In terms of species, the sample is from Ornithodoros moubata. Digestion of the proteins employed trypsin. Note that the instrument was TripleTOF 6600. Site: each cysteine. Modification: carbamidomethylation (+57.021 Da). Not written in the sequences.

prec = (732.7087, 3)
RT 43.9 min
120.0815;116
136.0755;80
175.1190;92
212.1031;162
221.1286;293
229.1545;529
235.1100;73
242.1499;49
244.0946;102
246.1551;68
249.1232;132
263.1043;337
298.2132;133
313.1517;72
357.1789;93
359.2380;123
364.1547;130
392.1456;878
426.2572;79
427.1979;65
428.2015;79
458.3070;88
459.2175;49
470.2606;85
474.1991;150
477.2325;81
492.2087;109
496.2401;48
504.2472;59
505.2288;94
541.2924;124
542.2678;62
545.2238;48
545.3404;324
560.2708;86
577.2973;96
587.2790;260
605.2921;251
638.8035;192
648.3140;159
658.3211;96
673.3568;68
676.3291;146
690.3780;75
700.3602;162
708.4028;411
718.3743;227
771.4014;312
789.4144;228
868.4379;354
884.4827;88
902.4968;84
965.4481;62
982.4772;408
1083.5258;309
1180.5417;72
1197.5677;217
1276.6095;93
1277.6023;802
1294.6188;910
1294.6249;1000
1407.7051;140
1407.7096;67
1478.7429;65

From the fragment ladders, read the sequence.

Precursor m/z 732.7087 at 3+ works out to 2195.104 Da neutral mass.

y ladder as read from the C-terminus, with water plus a proton (19.018) as the base:
y1 175.1190: +156.1012 = R
y2 246.1551: +71.0361 = A
y3 359.2380: +113.0829 = L/I
y4 458.3070: +99.0690 = V
y5 545.3404: +87.0334 = S
y6 708.4028: +163.0624 = Y
y7 868.4379: +160.0351 = C(+57.02)
y8 982.4772: +114.0393 = N
y9 1083.5258: +101.0486 = T
y10 1197.5677: +114.0419 = N
y11 1294.6188: +97.0511 = P
y12 1407.7051: +113.0863 = L/I
y13 1478.7429: +71.0378 = A
From: last y ion; to: whole peptide (MH+); difference: 717.37 = a gap, not read here

b series (read from the N-terminus; start 1.007, a proton):
b2 249.1232: +248.1159 = a gap that could be F + T
b? 492.2087: +243.0855 = a gap that could be D + Q, or E + N, or G + W
b? 605.2921: +113.0834 = L/I
b? 718.3743: +113.0822 = L/I
b? 789.4144: +71.0401 = A
b? 902.4968: +113.0824 = L/I

From these steps alone: [248.1159][243.0855]LLALPNTNCYSVLAR. Mass does not tell L from I, so L stands for either.

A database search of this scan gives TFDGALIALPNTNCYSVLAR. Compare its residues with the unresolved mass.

248.1159 = TF (calculated 248.116)
243.0855 = DGA (calculated 243.086)
Its calculated mass is 2195.104 Da, and the precursor gives 2195.104.

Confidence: 0.99
Ions assigned: 120.0815 imm. F; 136.0755 imm. Y; 175.1190 y1; 212.1031 PN internal; 221.1286 a2; 235.1100 FD-CO internal; 242.1499 GAL internal; 244.0946 DGA internal; 246.1551 y2; 249.1232 b2; 263.1043 FD internal; 298.2132 ALI internal; 313.1517 PNT internal; 357.1789 DGAL internal; 359.2380 y3; 458.3070 y4; 474.1991 b5-H2O; 492.2087 b5; 542.2678 y9++; 545.3404 y5; 577.2973 a6; 587.2790 b6-H2O; 605.2921 b6; 638.8035 y11-H2O++; 690.3780 a7; 700.3602 b7-H2O; 708.4028 y6; 718.3743 b7; 771.4014 b8-H2O; 789.4144 b8; 868.4379 y7; 884.4827 b9-H2O; 902.4968 b9; 965.4481 y8-NH3; 982.4772 y8; 1083.5258 y9; 1180.5417 y10-NH3; 1197.5677 y10; 1276.6095 y11-H2O; 1277.6023 y11-NH3; 1294.6188 y11; 1407.7051 y12; 1478.7429 y13